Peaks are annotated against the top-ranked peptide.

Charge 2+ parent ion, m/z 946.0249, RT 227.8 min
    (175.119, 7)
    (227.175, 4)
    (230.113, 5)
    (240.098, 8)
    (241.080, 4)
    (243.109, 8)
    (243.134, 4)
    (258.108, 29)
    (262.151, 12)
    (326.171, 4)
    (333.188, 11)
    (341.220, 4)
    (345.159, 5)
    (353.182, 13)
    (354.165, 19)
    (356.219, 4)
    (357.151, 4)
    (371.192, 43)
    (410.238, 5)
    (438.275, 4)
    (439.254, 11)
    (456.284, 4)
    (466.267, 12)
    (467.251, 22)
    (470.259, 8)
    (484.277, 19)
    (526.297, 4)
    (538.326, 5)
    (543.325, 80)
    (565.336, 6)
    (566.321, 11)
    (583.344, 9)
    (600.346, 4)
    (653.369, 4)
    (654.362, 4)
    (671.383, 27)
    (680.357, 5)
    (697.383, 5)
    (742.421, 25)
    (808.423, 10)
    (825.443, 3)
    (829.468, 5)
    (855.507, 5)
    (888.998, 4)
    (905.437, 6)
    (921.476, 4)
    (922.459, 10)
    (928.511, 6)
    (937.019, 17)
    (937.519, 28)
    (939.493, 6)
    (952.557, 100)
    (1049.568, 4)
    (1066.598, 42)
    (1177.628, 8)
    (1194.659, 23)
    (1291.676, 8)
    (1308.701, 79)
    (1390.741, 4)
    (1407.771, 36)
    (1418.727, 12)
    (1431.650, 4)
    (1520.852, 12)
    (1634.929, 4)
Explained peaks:
175.119,y1
262.151,y2
333.188,y3
543.325,y5
671.383,y6
742.421,y7
855.507,y8
952.557,y9
1066.598,y10
1194.659,y11
1308.701,y12
1407.771,y13
1520.852,y14
258.108,b2
371.192,b3
484.277,b4
583.344,b5
697.383,b6
825.443,b7
939.493,b8
526.297,y5-17
653.369,y6-18
654.362,y6-17
1049.568,y10-17
1177.628,y11-17
1291.676,y12-17
1390.741,y13-17
240.098,b2-18
241.080,b2-17
353.182,b3-18
354.165,b3-17
466.267,b4-18
467.251,b4-17
565.336,b5-18
566.321,b5-17
680.357,b6-17
808.423,b7-17
921.476,b8-18
922.459,b8-17
230.113,a2
456.284,a4
937.019,precursor-18^2
227.175,internal LL
243.109,internal NQ
243.134,internal EL
356.219,internal ELL
357.151,internal NQN
410.238,internal PIAQ
937.519,precursor-18^2+i
Rank 1: QELLVNQNPIAQPLASR
How sure: confident, 99%
Intensity explained: 91% | Taxon: Homo sapiens

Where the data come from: The sample analysed here came from Homo sapiens. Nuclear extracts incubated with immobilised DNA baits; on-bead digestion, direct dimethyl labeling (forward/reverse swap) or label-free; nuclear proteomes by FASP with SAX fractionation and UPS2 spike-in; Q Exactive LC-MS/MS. Note that fragmentation was by HCD.